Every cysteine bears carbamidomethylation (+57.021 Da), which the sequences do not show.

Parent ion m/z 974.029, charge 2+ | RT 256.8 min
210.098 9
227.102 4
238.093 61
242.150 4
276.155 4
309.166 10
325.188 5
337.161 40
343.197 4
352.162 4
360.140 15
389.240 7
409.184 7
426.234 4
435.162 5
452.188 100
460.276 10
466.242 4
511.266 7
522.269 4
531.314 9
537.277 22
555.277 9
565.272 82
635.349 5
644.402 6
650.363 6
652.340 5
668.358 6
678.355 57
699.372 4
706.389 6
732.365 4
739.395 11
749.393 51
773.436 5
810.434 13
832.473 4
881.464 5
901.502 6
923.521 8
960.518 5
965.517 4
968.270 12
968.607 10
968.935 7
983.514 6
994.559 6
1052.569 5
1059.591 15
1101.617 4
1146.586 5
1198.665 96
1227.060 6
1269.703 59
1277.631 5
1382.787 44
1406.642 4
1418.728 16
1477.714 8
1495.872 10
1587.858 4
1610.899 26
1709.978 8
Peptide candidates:
* (carb)-GHVDILAPTVQELAALEK 99%
Modifications: carbamylation on the N-terminus; Formula: C86H143N23O28; Calculated monoisotopic mass: 1946.0473 Da; Cleavages seen: 14 of 17; Source protein: ATP-dependent RNA helicase DDX1 (DDX1, Q92499); Taxon: Homo sapiens; Observed mass: 1946.043 Da
Peak labels:
mz,ion
452.188,b4
1198.665,y11
565.272,b5
238.093,b2
1269.703,y12
678.355,b6
749.393,b7
1382.787,y13
337.161,b3
1610.899,y15
537.277,a5
1495.872,y14
460.276,y4
309.166,a3
210.098,a2
555.277,int PTVQE
531.314,y5
1709.978,y16
389.240,y3
644.402,y6
668.358,int PTVQEL
650.363,a6
901.502,y8
635.349,y12^2+
652.340,b12^2+
773.436,y7
276.155,y2
426.234,int PTVQ
1101.617,y10
352.162,int HVD
965.517,prec-NH3^2+

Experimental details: This sample is of Homo sapiens origin. Conditions of this sample: material: cell lysate tryptic digest; method: 1D RP UHPLC-MS/MS, 360 min gradient. The protein sample was treated with trypsin for digestion. The technique used to fragment the peptides was HCD.